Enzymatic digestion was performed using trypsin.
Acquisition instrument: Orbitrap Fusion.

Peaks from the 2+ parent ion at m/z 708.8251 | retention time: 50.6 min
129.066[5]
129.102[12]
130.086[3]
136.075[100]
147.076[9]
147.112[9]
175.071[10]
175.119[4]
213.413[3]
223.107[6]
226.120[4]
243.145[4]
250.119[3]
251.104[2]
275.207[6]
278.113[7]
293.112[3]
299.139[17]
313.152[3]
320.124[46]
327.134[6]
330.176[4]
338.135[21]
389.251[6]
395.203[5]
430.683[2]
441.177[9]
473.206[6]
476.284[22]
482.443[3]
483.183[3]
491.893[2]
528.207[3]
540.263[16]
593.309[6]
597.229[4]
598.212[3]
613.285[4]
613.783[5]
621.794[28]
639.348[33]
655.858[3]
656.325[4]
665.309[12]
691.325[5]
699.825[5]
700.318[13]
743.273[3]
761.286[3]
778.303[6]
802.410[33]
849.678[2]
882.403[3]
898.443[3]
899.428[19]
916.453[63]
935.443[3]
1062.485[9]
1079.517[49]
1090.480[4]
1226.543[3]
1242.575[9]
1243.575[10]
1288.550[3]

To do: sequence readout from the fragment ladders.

The precursor sits at m/z 708.8251 with charge 2+, so the neutral mass is 1415.636 Da.

Reading the y ions from the C-terminus, with water plus a proton (19.018) as the start:
y1 147.112: +128.094 = K
y2 275.207: +128.095 = K
y3 389.251: +114.044 = N
y4 476.284: +87.033 = S
y5 639.348: +163.064 = Y
y6 802.410: +163.062 = Y
y7 916.453: +114.043 = N
y8 1079.517: +163.064 = Y
y9 1242.575: +163.058 = Y
MH+ exceeds the last y ion by 174.07, corresponding to tentatively S + S

b ladder from the N-terminus, baseline proton = 1.007:
b2 175.071: +174.064 = a mass that would fit A + C, or S + S
b3 338.135: +163.064 = Y
b 778.303: +440.168 = residues left unassigned

These singly charged ions give only part of the sequence: [174.064 Da]YYNYYSNKK.

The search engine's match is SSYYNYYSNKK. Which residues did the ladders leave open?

174.064 = SS (calculated 174.064)
Total: 1415.636 Da calculated, 1415.636 Da from the precursor.

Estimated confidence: 99%
Assignments:
136.075 Y immonium
916.453 y7
1079.517 y8
320.124 b3-18
639.348 y5
802.410 y6
621.794 y9^2
476.284 y4
338.135 b3
899.428 y7-17
299.139 YY-28 internal
540.263 y8^2
700.318 prec-17^2
129.102 y1-18
665.309 y10^2
1243.575 y9+i
175.071 b2
441.177 YYN internal
1242.575 y9
147.112 y1
147.076 a2
1062.485 y8-17
278.113 YN internal
327.134 YY internal
275.207 y2
389.251 y3
223.107 SY-28 internal
778.303 b6
699.825 prec-18^2
613.783 y9-17^2+i
330.176 SNK internal
613.285 y9-17^2
243.145 NK internal
597.229 b5-18
598.212 b5-17
130.086 y1-17
528.207 SYYN internal
483.183 b4-18
898.443 y7-18
250.119 YN-28 internal
251.104 SY internal